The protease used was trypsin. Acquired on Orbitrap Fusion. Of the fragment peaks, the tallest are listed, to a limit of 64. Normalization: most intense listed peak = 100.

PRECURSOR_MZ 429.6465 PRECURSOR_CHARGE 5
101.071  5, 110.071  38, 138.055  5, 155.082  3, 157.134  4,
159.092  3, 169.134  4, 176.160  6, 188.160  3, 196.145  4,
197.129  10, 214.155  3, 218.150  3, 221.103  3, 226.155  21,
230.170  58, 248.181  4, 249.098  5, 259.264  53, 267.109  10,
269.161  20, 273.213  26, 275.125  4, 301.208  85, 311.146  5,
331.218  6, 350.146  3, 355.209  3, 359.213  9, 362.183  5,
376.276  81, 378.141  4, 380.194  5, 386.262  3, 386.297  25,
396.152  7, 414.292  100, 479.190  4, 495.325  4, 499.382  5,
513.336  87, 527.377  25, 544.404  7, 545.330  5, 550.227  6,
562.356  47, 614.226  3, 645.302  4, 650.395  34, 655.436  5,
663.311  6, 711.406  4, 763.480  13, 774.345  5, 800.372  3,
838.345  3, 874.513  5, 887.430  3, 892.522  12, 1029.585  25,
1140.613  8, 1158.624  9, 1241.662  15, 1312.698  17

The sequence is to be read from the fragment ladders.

The neutral mass calculated from the precursor m/z 429.6465 and charge 5+ is 2143.196 Da.

y ladder from the C-terminus, baseline water + proton = 19.018:
y1 376.276: +357.258 = K(+229.16)
y2 513.336: +137.060 = H
y3 650.395: +137.059 = H
y4 763.480: +113.085 = L/I
y5 892.522: +129.042 = E
y6 1029.585: +137.063 = H
y7 1158.624: +129.039 = E
How far from the last y ion to MH+? 985.58 = an open gap

b series, read from the N-terminus, starting from a proton (1.007):
b1 301.208: +300.201 = A with the terminal +229.16
b2 414.292: +113.084 = L/I
b3 527.377: +113.085 = L/I
b4 655.436: +128.059 = Q

The complement of y 1158.624 lies 331.15 from b 655.436: an open gap

The steps fix [TMT6plex]-ALLQ<gap 331.15>EHELHHK[TMT6plex], where a mass stands for residues that they leave open. I and L are not distinguished.

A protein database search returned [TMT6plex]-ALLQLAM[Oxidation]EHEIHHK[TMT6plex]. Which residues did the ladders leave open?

Gap 331.15 -> LAM[Oxidation] (331.157)
The peptide's calculated mass is 2143.198 Da.

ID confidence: almost certain, 99%
What each peak is: immonium Q = 101.071, immonium H = 110.071, cleaved tag = 230.170, internal EH-18 = 249.098, internal EH = 267.109, a1 = 273.213, internal HH = 275.125, b1 = 301.208, internal HEI-18 = 362.183, y1 = 376.276, internal EHE-18 = 378.141, internal HEI = 380.194, a2 = 386.297, internal EHE = 396.152, b2 = 414.292, y2-18 = 495.325, a3 = 499.382, y2 = 513.336, b3 = 527.377, y3 = 650.395, b4 = 655.436, y4 = 763.480, y5-18 = 874.513, y5 = 892.522, y6 = 1029.585, y7-18 = 1140.613, y7 = 1158.624, y8-64 = 1241.662, y9-64 = 1312.698